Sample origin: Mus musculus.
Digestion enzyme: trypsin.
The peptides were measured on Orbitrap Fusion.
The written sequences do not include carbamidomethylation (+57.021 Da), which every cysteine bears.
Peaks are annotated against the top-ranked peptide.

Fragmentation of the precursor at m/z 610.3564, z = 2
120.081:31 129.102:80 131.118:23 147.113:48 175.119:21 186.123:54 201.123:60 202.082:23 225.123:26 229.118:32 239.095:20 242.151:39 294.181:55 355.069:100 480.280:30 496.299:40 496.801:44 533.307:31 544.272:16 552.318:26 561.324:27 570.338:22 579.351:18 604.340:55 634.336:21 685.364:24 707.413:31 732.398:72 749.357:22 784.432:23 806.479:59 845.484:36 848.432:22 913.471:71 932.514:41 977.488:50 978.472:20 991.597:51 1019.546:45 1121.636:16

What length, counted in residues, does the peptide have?
Peptide length = 11 residues.

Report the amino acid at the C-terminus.
Lysine, written K.

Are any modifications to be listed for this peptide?
No modification to report.

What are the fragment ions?
mz,ion
147.113,y1
294.181,y2
480.280,y4
579.351,y5
707.413,y6
806.479,y7
991.597,y9
496.299,y9++
229.118,b2
129.102,y1-H2O
552.318,y10-NH3++
201.123,a2
120.081,imm(F)
496.801,y9++ iso1

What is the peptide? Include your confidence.
VEGKVQVSVFK
Est. probability: 99%

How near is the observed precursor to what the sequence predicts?
Computed m/z 610.3559, giving +0.8 ppm error.